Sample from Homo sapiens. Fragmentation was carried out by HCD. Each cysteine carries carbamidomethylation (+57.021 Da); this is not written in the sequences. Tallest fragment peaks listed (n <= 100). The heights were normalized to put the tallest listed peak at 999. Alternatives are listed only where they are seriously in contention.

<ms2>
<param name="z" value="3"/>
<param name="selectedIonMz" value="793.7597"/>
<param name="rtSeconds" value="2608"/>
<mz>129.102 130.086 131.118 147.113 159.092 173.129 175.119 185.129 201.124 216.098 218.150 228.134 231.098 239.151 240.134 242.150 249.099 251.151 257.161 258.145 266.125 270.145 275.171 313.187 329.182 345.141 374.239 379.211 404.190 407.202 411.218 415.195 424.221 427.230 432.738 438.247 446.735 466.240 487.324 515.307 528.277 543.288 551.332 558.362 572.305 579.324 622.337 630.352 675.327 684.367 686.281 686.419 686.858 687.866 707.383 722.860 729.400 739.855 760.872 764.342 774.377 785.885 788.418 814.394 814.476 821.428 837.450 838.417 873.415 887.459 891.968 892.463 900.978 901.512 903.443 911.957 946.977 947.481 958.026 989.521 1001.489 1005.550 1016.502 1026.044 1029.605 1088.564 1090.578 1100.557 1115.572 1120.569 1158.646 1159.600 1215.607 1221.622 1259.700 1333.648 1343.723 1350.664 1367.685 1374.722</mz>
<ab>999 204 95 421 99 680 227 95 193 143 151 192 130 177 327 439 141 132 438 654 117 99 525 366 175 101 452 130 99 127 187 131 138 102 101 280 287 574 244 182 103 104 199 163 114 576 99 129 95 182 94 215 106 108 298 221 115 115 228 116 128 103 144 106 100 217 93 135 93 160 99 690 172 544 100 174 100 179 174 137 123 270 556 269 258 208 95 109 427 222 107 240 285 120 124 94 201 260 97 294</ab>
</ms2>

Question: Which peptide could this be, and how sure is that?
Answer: SIQHIQNAIDTEKSQQALVQK - confident

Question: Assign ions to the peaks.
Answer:
y1-H2O: 129.102
b8: 892.463
a2: 173.129
y2-NH3: 258.145
b5: 579.324
b4: 466.240
y8: 901.512
y2: 275.171
y3: 374.239
internal IQ: 242.150
y2-H2O: 257.161
y1: 147.113
internal QAL: 313.187
b6: 707.383
y12: 1374.722
b8++: 446.735
a4: 438.247
b9: 1005.550
y18++: 1026.044
b12: 1350.664
y9: 1029.605
y4: 487.324
b10: 1120.569
b7: 821.428
y6: 686.419
y1-NH3: 130.086
a5: 551.332
b2: 201.124
internal VQ: 228.134
b7++: 411.218
y9++: 515.307
y18+++: 684.367
b17++ M+1: 947.481
b3: 329.182
y16++: 900.978
y5: 558.362
internal SQ: 216.098
b15-H2O++: 838.417
internal HI: 251.151
internal SQQA: 415.195
internal IQH: 379.211
internal TE: 231.098
y11++: 630.352
y11: 1259.700
b11: 1221.622
internal QH: 266.125
y12++: 687.866
y10: 1158.646
internal IQNA: 427.230
y7: 814.476
b17++: 946.977
y16-H2O++: 891.968
internal AI: 185.129
b12-NH3: 1333.648